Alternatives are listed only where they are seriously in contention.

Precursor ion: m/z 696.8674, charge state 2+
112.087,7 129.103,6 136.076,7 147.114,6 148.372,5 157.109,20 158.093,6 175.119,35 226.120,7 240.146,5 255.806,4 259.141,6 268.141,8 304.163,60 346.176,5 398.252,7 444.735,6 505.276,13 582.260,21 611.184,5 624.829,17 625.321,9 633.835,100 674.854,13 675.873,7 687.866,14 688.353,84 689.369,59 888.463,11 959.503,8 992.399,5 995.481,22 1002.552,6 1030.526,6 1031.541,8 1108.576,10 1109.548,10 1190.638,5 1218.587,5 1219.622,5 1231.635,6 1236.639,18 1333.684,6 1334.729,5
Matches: {"RQLPTYEAASTR": 0.99}
PTMs: none
Formula: C59H97N19O20
Theoretical neutral mass: 1391.7157 Da
Explained intensity: 44%
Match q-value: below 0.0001
Source protein: Carnitine O-acetyltransferase, mitochondrial (CAT2, P32796)
Position in protein: 489-500
Neutral mass: 1391.720 Da
Labelled peaks: 112.087 is imm(R-NH3) | 136.076 is imm(Y) | 157.109 is y1-H2O | 158.093 is y1-NH3 | 175.119 is y1 | 259.141 is y2-NH3 | 268.141 is b2-NH3 | 346.176 is y3-NH3 | 398.252 is b3 | 444.735 is b7 2+ | 505.276 is y5 | 687.866 is parent-H2O 2+ | 688.353 is parent-NH3 2+ | 888.463 is b7 | 959.503 is b8 | 995.481 is y9 | 1030.526 is b9 | 1108.576 is y10 | 1219.622 is y11-NH3 | 1236.639 is y11

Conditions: The origin of the sample is Saccharomyces cerevisiae. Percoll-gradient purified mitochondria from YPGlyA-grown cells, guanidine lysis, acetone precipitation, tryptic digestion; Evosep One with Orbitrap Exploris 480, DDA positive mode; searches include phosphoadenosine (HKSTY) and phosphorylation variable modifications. The sample: material: mitochondria; genotype: wild type; method: Orbitrap Exploris 480, DDA positive mode. The proteins underwent trypsin digestion. Acquired with HCD fragmentation.